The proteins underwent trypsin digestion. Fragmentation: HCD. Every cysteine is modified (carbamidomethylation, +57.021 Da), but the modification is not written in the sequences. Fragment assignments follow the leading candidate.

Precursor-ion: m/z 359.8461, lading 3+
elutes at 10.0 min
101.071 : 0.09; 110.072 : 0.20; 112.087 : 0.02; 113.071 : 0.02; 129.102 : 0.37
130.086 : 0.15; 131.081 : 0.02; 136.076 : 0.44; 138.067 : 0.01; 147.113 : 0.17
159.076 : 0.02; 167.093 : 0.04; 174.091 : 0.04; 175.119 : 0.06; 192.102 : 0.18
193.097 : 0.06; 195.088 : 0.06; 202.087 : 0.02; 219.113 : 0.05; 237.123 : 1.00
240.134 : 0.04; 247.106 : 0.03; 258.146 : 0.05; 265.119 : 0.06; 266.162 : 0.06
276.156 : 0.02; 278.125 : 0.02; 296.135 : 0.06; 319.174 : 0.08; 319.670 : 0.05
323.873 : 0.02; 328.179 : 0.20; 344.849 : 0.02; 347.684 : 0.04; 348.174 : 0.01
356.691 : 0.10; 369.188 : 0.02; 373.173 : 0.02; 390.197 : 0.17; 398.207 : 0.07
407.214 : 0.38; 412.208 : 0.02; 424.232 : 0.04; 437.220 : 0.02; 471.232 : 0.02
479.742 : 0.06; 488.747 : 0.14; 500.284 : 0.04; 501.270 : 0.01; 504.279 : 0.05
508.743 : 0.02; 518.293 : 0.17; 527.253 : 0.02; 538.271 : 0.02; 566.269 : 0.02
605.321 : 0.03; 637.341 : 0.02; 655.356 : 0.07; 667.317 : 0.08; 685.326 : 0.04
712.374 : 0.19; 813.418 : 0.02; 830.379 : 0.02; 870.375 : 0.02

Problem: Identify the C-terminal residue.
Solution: Lysine, i.e. K.

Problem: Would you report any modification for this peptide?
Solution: Negative.

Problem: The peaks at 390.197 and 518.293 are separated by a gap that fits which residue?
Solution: The residue mass of lysine (K) is 128.095, which matches the gap of 128.096.

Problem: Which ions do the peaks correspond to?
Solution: 147.11 -> y1 +K, 276.16 -> y2 +E, 390.20 -> y3 +N, 518.29 -> y4 +K, 655.36 -> y5 +H, 328.18 -> y5^2, 712.37 -> y6 +G, 356.69 -> y6^2, 813.42 -> y7 +T, 407.21 -> y7^2, 488.75 -> y8^2 +Y, 265.12 -> b2 +TY, 129.10 -> y1-H2O, 130.09 -> y1-NH3, 258.15 -> y2-H2O, 373.17 -> y3-NH3, 500.28 -> y4-H2O, 501.27 -> y4-NH3, 637.34 -> y5-H2O, 319.17 -> y5-H2O^2, 319.67 -> y5-NH3^2, 347.68 -> y6-H2O^2, 348.17 -> y6-NH3^2, 398.21 -> y7-H2O^2, 479.74 -> y8-H2O^2, 247.11 -> b2-H2O, 237.12 -> a2, 131.08 -> internal-TG-CO, 159.08 -> internal-TG, 167.09 -> internal-GH-CO, 195.09 -> internal-GH, 266.16 -> internal-HK, 278.13 -> internal-TGH-H2O, 296.14 -> internal-TGH, 424.23 -> internal-TGHK, 110.07 -> imm. H, 136.08 -> imm. Y

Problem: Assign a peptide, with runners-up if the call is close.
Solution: TYTGHKNEK
Posterior probability: 90%
Alternatives: none found

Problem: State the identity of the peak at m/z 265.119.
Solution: The ion observed at m/z 265.119 is b2. It represents the first 2 residues (TY), charge 1+.